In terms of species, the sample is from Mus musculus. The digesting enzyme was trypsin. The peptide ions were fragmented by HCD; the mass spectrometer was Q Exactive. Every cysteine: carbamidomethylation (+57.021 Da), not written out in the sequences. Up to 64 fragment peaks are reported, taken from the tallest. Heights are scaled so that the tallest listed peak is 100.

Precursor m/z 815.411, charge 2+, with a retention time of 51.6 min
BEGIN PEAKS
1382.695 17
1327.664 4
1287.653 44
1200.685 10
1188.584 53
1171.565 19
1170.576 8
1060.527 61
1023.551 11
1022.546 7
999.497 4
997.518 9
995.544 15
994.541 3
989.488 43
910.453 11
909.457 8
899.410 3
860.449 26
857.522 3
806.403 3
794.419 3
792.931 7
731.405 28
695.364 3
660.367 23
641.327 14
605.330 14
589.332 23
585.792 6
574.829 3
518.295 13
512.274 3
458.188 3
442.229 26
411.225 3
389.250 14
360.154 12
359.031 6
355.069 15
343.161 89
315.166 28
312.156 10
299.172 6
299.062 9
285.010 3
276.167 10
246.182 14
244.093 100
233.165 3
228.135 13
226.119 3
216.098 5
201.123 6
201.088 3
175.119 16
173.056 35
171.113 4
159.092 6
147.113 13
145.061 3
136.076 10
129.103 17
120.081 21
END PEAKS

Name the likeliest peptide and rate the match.
1) [Carbamyl]-EAVVQAEEAAAEITR: 90%

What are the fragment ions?
145.061 [a1] | 171.113 [AV internal] | 173.056 [b1] | 175.119 [y1] | 201.088 [AE internal] | 216.098 [a2] | 228.135 [VQ internal] | 244.093 [b2] | 276.167 [y2] | 299.172 [VQA internal] | 315.166 [a3] | 343.161 [b3] | 389.250 [y3] | 442.229 [b4] | 458.188 [QAEE internal] | 518.295 [y4] | 585.792 [y11-H2O 2+] | 589.332 [y5] | 641.327 [b6] | 660.367 [y6] | 731.405 [y7] | 806.403 [precursor-H2O 2+] | 860.449 [y8] | 899.410 [b8] | 989.488 [y9] | 1060.527 [y10] | 1170.576 [y11-H2O] | 1171.565 [y11-NH3] | 1188.584 [y11] | 1287.653 [y12]

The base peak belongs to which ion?
m/z 244.093 is identified as b2, representing the first 2 residues (EA), charge 1+.

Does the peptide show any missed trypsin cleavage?
Missed sites: 0.

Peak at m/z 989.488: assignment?
At m/z 989.488: y9, corresponding to the last 9 residues (EEAAAEITR), charge 1+.

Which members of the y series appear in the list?
y1, y2, y3, y4, y5, y6, y7, y8, y9, y10, y11 and y12.